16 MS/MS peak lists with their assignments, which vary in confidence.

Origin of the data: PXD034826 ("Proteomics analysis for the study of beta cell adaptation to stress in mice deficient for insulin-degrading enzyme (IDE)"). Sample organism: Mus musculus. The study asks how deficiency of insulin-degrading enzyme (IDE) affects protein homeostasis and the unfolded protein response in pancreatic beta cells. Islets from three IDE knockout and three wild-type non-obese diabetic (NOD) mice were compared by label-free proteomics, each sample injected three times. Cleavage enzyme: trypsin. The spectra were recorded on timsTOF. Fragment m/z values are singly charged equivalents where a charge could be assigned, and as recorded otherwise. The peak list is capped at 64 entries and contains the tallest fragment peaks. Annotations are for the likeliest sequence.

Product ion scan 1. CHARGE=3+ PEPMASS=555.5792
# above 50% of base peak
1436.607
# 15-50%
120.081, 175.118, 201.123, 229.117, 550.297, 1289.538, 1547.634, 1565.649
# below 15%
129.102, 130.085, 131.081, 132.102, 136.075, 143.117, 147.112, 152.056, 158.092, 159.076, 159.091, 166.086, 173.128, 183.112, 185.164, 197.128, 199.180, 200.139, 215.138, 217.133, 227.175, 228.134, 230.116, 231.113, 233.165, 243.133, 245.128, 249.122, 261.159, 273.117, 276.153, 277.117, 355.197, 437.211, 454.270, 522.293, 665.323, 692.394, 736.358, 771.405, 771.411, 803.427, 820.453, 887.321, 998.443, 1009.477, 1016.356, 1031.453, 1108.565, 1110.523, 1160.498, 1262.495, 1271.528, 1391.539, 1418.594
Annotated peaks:
- 120.081: F immonium
- 158.092: y1-NH3
- 175.118: y1
- 201.123: a2
- 229.117: b2
- 233.165: int LF-CO
- 249.122: int EF-CO
- 261.159: int LF
- 273.117: y2-NH3
- 277.117: int EF
- 437.211: y3
- 550.297: y4
- 665.323: y5
- 736.358: y6
- 1009.477: y8
- 1160.498: y9
- 1271.528: y10-H2O
- 1289.538: y10
- 1418.594: y11-H2O
- 1436.607: y11
- 1547.634: y12-H2O
- 1565.649: y12
Match: VEFEELC(cam)ADLFDR with a sodium ion in place of a proton (+21.982 Da); the site is not settled
Confidence: 0.90

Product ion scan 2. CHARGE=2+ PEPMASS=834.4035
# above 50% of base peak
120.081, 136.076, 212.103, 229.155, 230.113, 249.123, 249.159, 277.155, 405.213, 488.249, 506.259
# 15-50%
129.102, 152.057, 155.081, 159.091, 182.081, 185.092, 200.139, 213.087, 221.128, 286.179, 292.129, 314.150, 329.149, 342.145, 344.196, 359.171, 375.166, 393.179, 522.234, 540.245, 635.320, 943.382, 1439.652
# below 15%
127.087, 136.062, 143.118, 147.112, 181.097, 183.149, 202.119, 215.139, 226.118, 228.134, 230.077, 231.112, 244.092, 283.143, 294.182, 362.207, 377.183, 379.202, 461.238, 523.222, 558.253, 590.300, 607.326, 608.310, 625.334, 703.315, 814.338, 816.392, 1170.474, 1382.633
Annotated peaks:
- 229.155: y2
- 286.179: y3
- 314.150: b3-H2O
- 814.338: b7
- 943.382: b8
- 1382.633: b13
- 1439.652: b14
Match: ISMSHEEEPLGTAGPL
Confidence: 0.60

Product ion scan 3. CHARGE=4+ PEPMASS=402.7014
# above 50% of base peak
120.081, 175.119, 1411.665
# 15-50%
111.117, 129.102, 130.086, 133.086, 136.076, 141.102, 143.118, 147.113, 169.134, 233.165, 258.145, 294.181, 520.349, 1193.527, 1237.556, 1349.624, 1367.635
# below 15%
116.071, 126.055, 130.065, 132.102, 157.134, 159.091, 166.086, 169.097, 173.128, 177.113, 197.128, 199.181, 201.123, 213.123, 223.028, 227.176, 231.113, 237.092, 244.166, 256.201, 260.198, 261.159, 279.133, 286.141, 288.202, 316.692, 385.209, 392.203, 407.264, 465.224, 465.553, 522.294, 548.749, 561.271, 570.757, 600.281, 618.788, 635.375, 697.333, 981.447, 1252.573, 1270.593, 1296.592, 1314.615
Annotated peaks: none made
Match: not identified

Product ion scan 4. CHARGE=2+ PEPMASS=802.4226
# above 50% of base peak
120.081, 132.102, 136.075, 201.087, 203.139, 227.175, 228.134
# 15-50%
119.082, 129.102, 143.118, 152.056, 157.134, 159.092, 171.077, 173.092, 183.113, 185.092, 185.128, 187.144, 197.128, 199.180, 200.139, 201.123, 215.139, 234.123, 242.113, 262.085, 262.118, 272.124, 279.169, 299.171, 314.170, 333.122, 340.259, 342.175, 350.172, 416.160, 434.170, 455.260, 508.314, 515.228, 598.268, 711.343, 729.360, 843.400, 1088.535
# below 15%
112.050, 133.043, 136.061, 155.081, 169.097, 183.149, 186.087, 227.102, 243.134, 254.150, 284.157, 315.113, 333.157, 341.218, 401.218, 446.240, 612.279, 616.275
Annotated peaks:
- 132.102: y1
- 133.043: C(cam) immonium
- 185.128: y2-H2O
- 203.139: y2
- 228.134: int IGG
- 262.085: b2
- 272.124: int AEA
- 299.171: int NIA
- 314.170: y3-H2O
- 315.113: b3-H2O
- 333.122: b3
- 341.218: int INI
- 342.175: int GGIN
- 416.160: b4-H2O
- 434.170: b4
- 515.228: b5-H2O
- 616.275: b6-H2O
- 729.360: b7-H2O
- 843.400: b9-H2O
- 1088.535: b11
Match: TC(cam)ATVTIGGINIAEAL
Confidence: 0.90
Modifications: carbamidomethylation on C2; Molecular formula: C68H118N18O24S; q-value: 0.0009

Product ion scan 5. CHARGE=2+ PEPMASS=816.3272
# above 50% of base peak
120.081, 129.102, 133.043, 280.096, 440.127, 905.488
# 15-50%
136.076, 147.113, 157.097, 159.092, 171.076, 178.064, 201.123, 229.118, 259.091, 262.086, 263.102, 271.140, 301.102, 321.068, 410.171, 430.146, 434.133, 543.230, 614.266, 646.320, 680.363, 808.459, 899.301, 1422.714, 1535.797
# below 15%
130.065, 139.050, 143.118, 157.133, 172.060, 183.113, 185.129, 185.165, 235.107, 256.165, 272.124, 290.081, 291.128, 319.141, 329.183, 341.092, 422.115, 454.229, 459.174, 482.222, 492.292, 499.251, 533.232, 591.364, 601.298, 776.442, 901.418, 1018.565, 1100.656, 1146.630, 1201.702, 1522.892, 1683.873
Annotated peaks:
- 120.081: F immonium
- 133.043: C(cam) immonium
- 159.092: W immonium
- 201.123: a2
- 229.118: b2
- 262.086: y2-H2O
- 271.140: int VGN
- 272.124: int DVG
- 280.096: y2
- 319.141: int GNF
- 422.115: y3-H2O
- 434.133: int GSEC(cam)
- 440.127: y3
- 482.222: b5-NH3
- 499.251: b5
- 646.320: b6
- 899.301: y7
- 901.418: b8-H2O
Match: LDVGNFSWGSEC(cam)C(cam)T
Confidence: 0.90
Modifications: carbamidomethylation on C12 and carbamidomethylation on C13; Molecular formula: C68H98N18O25S2; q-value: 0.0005

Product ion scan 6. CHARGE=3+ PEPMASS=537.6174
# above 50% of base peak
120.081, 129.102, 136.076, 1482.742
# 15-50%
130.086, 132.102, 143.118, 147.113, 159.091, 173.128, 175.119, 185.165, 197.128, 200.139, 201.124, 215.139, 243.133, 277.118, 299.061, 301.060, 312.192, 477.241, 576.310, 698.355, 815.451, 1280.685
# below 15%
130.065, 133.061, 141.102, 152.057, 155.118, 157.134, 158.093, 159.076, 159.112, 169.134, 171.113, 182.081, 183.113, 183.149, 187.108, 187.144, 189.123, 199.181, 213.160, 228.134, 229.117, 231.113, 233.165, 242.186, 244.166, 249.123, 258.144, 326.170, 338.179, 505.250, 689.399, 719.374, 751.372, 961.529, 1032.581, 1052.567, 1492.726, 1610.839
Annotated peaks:
- 158.093: y1-NH3
- 175.119: y1
- 477.241: y5
- 576.310: y6
- 689.399: y7
- 698.355: y13 2+
- 1052.567: y10
- 1280.685: y12
- 1482.742: y14
- 1610.839: prec
Match: KSDIDEIVLVGGSTR plus a sodium ion in place of a proton (+21.982 Da), site not determined
Confidence: 0.90

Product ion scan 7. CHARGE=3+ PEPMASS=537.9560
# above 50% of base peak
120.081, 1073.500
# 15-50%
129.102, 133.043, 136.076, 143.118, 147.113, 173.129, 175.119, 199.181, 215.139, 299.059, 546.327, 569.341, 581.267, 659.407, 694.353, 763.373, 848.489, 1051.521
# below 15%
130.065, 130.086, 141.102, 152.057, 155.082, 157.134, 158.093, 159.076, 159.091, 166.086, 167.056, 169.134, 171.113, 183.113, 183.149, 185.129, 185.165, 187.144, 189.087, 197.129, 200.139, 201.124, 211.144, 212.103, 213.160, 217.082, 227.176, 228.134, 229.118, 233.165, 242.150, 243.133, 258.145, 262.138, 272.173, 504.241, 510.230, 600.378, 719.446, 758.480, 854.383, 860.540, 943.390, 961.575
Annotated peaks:
- 129.102: y1-H2O
- 130.086: y1-NH3
- 133.043: C(cam) immonium
- 147.113: y1
- 258.145: b2
- 510.230: b4
- 546.327: y5
- 581.267: b5
- 659.407: y6
- 694.353: b6
- 758.480: y7
- 854.383: b7
Match: (cam)-SLHDALC(cam)VLAQTVK
Confidence: 0.35
Close rivals: SLH(cam)DALC(cam)VLAQTVK [0.25]; SLHD(cam)ALC(cam)VLAQTVK [0.10]
Localization is not certain.

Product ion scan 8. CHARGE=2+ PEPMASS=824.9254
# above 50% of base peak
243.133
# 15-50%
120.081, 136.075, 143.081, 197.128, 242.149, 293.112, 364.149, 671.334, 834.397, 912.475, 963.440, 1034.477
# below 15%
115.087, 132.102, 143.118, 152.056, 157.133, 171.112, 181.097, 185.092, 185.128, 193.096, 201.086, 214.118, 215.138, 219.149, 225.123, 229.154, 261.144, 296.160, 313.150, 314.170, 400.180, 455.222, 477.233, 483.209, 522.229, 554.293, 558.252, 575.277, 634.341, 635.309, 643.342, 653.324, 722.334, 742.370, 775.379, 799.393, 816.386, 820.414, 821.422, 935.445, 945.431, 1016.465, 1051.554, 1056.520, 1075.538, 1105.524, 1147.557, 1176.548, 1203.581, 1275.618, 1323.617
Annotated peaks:
- 115.087: a2
- 132.102: y1
- 136.075: Y immonium
- 143.081: b2
- 242.149: b3
- 243.133: y2-H2O
- 261.144: y2
- 296.160: int EAL-H2O
- 313.150: int PSGA
- 314.170: int EAL
- 364.149: int YEA
- 400.180: int PSGAS
- 477.233: int IYEA
- 554.293: b7
- 742.370: b9
- 799.393: b10
- 912.475: b11
- 1075.538: b12
- 1275.618: b14
Match: AAVPSGASTGIYEALEL
Confidence: 0.99
Modifications: none; Molecular formula: C73H117N17O26; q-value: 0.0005

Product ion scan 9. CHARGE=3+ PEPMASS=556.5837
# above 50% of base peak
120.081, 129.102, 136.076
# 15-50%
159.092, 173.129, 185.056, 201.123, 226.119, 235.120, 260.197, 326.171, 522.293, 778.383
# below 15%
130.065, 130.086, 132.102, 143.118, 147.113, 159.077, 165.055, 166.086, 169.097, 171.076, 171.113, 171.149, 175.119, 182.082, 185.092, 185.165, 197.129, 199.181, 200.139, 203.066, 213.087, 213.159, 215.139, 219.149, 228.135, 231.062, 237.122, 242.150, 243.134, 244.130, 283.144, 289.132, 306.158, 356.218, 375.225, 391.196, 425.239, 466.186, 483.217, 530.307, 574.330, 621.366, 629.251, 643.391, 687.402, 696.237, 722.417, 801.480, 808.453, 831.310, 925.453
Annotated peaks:
- 120.081: F immonium
- 132.102: y1
- 136.076: Y immonium
- 203.066: a2
- 231.062: b2
- 260.197: y2
- 306.158: int PHA
- 375.225: y3
- 391.196: int FDK
- 466.186: int PHAC(cam)
- 522.293: y4
- 621.366: y5
- 629.251: int PHAC(cam)Y
- 696.237: b6
Match: DDPHAC(cam)YSTVFDKL
Confidence: 0.98
Modifications: carbamidomethylation on C6; Molecular formula: C73H106N18O25S; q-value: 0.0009

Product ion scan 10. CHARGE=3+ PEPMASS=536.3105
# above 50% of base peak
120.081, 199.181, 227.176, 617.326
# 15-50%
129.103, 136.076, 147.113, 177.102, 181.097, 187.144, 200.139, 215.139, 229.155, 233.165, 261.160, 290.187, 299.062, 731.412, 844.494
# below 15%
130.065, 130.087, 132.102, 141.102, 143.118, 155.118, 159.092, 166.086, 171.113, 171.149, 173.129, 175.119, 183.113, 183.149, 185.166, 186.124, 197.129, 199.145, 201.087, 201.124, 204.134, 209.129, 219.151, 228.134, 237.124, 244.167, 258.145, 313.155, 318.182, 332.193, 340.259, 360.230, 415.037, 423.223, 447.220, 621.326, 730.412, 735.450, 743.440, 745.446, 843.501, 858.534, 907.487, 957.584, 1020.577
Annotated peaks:
- 120.081: F immonium
- 129.103: y1-H2O
- 130.087: y1-NH3
- 136.076: Y immonium
- 147.113: y1
- 200.139: a2
- 228.134: b2
- 360.230: int LFV
- 621.326: y5
- 907.487: y7
- 1020.577: y8
Match: NILFVITK(cam)PDVYK
Confidence: 0.40

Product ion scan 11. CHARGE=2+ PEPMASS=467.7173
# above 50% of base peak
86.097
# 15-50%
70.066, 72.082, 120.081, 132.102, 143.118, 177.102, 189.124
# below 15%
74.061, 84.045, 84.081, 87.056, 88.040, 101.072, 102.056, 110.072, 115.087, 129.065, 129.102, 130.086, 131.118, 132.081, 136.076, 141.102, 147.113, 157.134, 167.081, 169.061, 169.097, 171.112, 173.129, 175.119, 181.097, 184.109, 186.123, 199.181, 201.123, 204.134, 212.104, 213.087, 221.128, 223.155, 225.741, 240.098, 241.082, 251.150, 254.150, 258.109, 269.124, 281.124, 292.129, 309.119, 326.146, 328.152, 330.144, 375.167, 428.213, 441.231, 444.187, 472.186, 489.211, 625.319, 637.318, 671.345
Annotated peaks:
- 70.066: P immonium
- 84.045: E-H2O immonium
- 86.097: L/I immonium
- 87.056: a2
- 101.072: Q immonium
- 102.056: E immonium
- 132.102: y1
- 136.076: Y immonium
- 171.112: y2-H2O
- 184.109: a3
- 189.124: y2
- 212.104: b3
- 240.098: int QE-H2O
- 258.109: int QE
- 269.124: int GPN
- 292.129: int YQ
- 309.119: b4-NH3
- 326.146: b4
- 375.167: int PNY
- 428.213: y4-H2O
- 472.186: b5-NH3
- 489.211: b5
Match: GGPNYQEGL
Confidence: 0.98
Modifications: none; Molecular formula: C40H59N11O15; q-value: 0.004

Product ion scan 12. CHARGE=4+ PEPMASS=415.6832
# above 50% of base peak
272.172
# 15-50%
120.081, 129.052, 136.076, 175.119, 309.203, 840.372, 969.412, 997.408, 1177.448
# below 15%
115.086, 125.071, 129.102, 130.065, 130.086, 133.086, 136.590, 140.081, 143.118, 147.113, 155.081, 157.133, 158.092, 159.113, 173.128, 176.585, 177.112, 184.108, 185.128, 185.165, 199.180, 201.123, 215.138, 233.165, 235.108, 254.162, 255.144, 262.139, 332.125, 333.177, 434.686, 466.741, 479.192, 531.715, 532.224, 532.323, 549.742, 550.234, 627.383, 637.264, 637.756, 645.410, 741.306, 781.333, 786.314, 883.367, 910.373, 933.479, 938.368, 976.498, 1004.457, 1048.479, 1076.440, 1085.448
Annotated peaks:
- 120.081: F immonium
- 136.590: y2 2+
- 158.092: y1-NH3
- 175.119: y1
- 184.108: a2
- 254.162: y2-H2O
- 255.144: y2-NH3
- 272.172: y2
- 969.412: a9
- 997.408: b9
- 1076.440: y8
Match: NPPGFAFVEFEDPR with a calcium ion in place of two protons (+37.947 Da) (unlocalised)
Confidence: 0.35

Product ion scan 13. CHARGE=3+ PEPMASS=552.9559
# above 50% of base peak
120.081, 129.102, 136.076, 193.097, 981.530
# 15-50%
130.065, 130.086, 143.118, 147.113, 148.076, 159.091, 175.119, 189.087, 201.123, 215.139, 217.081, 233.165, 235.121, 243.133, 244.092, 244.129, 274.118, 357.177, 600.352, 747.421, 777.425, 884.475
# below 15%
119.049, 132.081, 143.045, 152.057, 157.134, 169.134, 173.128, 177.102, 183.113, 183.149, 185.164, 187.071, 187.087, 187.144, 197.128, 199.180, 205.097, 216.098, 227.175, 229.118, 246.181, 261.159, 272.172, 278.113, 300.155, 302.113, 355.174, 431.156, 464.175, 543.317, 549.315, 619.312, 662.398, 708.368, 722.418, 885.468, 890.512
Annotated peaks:
- 120.081: F immonium
- 129.102: y1-H2O
- 130.086: y1-NH3
- 136.076: Y immonium
- 147.113: y1
- 159.091: W immonium
- 169.134: int VP-CO
- 187.071: int GE
- 193.097: a1
- 197.128: int VP
- 215.139: int EL-CO
- 235.121: int PH
- 243.133: int EL
- 244.092: int GGE
- 246.181: y2
- 278.113: b2
- 300.155: int GEL
- 355.174: int PAW
- 357.177: int GGEL
- 464.175: b4
- 600.352: y5
- 747.421: y6
- 884.475: y7
- 981.530: y8
Match: (cam)-YGGELVPHFPAWVK
Confidence: 0.70

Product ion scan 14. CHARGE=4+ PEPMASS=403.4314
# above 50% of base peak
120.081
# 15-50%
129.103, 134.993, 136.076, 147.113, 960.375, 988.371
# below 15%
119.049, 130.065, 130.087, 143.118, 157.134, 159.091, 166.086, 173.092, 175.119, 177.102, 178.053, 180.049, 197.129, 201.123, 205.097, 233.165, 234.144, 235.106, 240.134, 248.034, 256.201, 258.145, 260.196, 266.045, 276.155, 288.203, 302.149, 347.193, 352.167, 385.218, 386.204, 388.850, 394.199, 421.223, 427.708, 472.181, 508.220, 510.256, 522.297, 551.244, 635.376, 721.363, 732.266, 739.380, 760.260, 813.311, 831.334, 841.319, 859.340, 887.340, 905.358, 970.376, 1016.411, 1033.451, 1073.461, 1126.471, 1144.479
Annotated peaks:
- 120.081: F immonium
- 129.103: y1-H2O
- 130.087: y1-NH3
- 136.076: Y immonium
- 147.113: y1
- 177.102: a2
- 205.097: b2
- 235.106: int YA
- 258.145: y2-H2O
- 276.155: y2
- 302.149: int GFP
- 347.193: y3
- 352.167: b3
- 510.256: y4
- 732.266: a7
- 760.260: b7
- 841.319: b8-H2O
- 960.375: a9
- 988.371: b9
- 1144.479: y10-H2O
Match: FGFPEGSVELYAEK plus a calcium ion in place of two protons (+37.947 Da), site not determined
Confidence: 0.90

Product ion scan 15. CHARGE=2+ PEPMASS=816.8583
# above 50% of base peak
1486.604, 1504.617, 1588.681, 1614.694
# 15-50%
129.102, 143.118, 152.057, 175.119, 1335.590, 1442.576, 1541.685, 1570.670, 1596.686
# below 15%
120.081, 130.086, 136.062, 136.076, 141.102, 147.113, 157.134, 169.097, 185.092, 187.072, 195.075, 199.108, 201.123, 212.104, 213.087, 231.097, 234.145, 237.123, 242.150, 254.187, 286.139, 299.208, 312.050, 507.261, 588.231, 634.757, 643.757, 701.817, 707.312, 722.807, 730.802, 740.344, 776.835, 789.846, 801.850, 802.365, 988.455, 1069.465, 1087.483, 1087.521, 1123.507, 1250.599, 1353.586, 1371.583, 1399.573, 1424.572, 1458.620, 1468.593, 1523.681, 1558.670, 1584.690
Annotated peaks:
- 129.102: y1-H2O
- 130.086: y1-NH3
- 147.113: y1
- 213.087: b2-H2O
- 231.097: b2
- 234.145: y2
- 507.261: y4
- 701.817: y12 2+
- 1069.465: y9-H2O
- 1087.483: y9
- 1371.583: a12
- 1399.573: b12
- 1468.593: b13-H2O
- 1486.604: b13
Match: ETVSEESNVLC(cam)LSK and a calcium ion in place of two protons (+37.947 Da), position not fixed by the fragments
Confidence: 0.40

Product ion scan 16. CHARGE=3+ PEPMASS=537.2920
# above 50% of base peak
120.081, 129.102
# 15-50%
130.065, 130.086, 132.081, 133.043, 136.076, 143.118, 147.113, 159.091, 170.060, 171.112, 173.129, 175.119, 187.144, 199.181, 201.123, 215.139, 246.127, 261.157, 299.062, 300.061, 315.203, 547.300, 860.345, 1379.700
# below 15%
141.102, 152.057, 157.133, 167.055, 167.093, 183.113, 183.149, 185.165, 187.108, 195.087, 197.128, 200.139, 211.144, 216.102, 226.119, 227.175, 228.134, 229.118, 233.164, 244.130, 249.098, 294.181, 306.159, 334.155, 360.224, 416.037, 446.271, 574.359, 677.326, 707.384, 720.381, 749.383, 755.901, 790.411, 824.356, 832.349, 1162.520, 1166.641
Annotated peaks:
- 129.102: y1-H2O
- 130.086: y1-NH3
- 133.043: C(cam) immonium
- 143.118: a2
- 147.113: y1
- 171.112: b2
- 244.130: y2-NH3
- 261.157: y2
- 360.224: y3
- 574.359: y5
- 720.381: y12 2+
- 755.901: y13 2+
- 824.356: b7
- 1166.641: y10
Match: VAC(cam)ITEQVLTLVNK + a sodium ion in place of a proton (+21.982 Da) (site open)
Confidence: 0.90